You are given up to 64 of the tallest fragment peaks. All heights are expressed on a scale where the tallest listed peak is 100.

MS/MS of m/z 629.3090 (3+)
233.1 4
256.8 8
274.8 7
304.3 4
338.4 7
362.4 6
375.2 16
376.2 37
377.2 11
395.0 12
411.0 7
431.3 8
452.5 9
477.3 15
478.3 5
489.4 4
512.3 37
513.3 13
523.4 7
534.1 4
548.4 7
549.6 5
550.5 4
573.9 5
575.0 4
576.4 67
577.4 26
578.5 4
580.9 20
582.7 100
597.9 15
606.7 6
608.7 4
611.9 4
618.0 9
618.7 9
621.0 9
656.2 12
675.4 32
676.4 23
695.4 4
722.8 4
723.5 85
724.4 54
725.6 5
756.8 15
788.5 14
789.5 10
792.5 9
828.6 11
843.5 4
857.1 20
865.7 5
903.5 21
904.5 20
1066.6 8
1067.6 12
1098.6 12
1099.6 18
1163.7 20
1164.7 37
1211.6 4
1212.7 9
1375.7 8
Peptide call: [+229.1629]-SC[+57.0215]VFPYDLYHAER
Probability: 0.99
Next best: -
Formula: C83[13C]4H125N20[15N]O24S
Calculated monoisotopic mass: 1884.9032 Da
Error: +1.1 ppm
Protein: DNA helicase B (HELB, Q8NG08)
Protein positions: 349-361
Order not shown by the fragments: S1-C2, E12-R13
Interpreted peaks: 304.3: y2, 375.2: y3, 512.3: y4, 256.8: y4(2+), 675.4: y5, 338.4: y5(2+), 788.5: y6, 395.0: y6(2+), 903.5: y7, 452.5: y7(2+), 1066.6: y8, 534.1: y8(2+), 1163.7: y9, 582.7: y9(2+), 656.2: y10(2+), 477.3: b2, 576.4: b3, 723.5: b4, 1098.6: b7, 1211.6: b8, 756.8: b10(2+), 548.4: a3, 695.4: a4, 478.3: b2 isotope, 513.3: y4 isotope, 577.4: b3 isotope

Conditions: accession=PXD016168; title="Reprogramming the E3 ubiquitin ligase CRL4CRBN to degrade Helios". Origin (species): Homo sapiens. Sample conditions: run type: fraction series; strain: Jurkat; material: cells; health: T-cell acute lymphoblastic leukemia cell line; time: 4 hours; tmt channels: vehicle (DMSO) x3, ALV1 1 µM, ALV2 1 µM; fraction: 13. The protein sample was treated with trypsin for digestion. Instrument: Orbitrap Fusion Lumos, CID. Fragments were measured at unit resolution, so match them within 0.5 m/z.